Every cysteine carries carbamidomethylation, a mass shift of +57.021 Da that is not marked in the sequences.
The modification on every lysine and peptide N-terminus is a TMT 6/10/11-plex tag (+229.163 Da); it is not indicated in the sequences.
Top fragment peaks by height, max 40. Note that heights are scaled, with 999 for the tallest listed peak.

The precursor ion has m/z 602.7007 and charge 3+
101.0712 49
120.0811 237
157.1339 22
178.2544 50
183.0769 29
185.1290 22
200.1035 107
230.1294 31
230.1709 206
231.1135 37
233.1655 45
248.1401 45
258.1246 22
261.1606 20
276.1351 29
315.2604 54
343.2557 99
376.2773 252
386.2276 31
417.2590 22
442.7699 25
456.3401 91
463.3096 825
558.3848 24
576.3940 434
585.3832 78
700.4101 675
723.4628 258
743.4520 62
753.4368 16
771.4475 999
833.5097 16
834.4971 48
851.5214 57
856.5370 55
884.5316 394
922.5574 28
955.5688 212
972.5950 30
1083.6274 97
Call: ILEDALAQFLSK (confidence 99%)
Mods: only the fixed ones
Elemental formula: C78[13C]8H142N16[15N]2O23
Precursor mass error: +5.4 ppm
Explained intensity: 96%
Cleavages seen: 11 of 11
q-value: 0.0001
Protein: Hydantoinase/oxoprolinase (Dhaf_2734, B8FWE8)
Protein positions: 147-158
Order not fixed by the main ion series: none
Assignments: {"b5+": 771.4475, "y2+": 463.3096, "b4+": 700.4101, "y3+": 576.3940, "b6+": 884.5316, "y4+": 723.4628, "y1+": 376.2773, "imm(F)": 120.0811, "b7+": 955.5688, "intact tag": 230.1709, "int(AQ)": 200.1035, "b1+": 343.2557, "b8+": 1083.6274, "b2+": 456.3401, "b3+": 585.3832, "a5+": 743.4520, "y5+": 851.5214, "a6+": 856.5370, "a1+": 315.2604, "imm(Q)": 101.0712, "y5-NH3+": 834.4971, "int(FL-CO)": 233.1655, "int(QF-CO)": 248.1401, "int(QF)": 276.1351, "y6+": 922.5574, "y3-H2O+": 558.3848, "y5-H2O++": 417.2590, "int(AL)": 185.1290, "int(AL-CO)": 157.1339, "int(FL)": 261.1606, "y5-H2O+": 833.5097, "b5-H2O+": 753.4368}

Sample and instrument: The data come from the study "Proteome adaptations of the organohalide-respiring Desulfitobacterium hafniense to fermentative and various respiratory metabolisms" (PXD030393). Sample: Desulfitobacterium hafniense DCB-2. Sample details: strain: DCB-2; material: cells; extract: OFF-Gel peptide fraction; fraction: 01. The digestion used trypsin. Instrument: Orbitrap Fusion Lumos (fragmentation by HCD).